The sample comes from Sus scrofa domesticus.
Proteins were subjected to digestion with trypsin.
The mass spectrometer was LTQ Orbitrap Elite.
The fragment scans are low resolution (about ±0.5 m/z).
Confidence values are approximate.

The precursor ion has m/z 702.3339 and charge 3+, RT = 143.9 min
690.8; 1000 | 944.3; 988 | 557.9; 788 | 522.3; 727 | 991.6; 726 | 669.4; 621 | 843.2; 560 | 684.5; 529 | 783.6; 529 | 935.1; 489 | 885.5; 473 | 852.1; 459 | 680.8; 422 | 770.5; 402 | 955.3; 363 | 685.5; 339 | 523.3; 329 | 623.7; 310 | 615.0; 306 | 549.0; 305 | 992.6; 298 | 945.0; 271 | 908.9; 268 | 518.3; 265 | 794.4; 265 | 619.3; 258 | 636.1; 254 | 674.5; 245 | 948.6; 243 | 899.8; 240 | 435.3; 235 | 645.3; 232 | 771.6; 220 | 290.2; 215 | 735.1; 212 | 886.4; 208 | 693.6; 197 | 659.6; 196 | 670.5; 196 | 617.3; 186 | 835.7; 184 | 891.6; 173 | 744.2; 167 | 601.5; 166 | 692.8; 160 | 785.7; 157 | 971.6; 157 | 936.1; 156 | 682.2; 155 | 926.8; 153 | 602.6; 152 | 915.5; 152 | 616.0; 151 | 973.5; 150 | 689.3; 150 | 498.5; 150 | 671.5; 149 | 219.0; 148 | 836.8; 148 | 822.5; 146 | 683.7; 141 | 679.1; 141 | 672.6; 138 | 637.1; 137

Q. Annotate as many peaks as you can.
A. 290.2 = b3; 435.3 = y3; 518.3 = b5; 522.3 = y4; 523.3 = y4 isotope; 557.9 = y9^2; 619.3 = b6; 636.1 = y11^2; 659.6 = b13-H2O^2; 669.4 = y5; 670.5 = y5 isotope; 744.2 = y13^2; 770.5 = y6; 771.6 = y6 isotope; 783.6 = b15-H2O^2; 794.4 = y14^2; 852.1 = y15^2; 885.5 = y7; 886.4 = y7 isotope; 944.3 = y17^2; 973.5 = b10-H2O; 991.6 = b10; 992.6 = b10 isotope

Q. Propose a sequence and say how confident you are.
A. AFALDTSEGVTQDTFSLM[+15.9949]R
Match confidence: 0.99

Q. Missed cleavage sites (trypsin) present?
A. The peptide contains none.

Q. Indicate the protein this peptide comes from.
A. Collagen alpha-3(VI) chain (COL6A3, A0A8D0XST9), residues 2403 to 2421; it is shared, with other genes numbering 51.

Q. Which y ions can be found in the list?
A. y3, y4, y5, y6, y7, y9, y11, y13, y14, y15 and y17.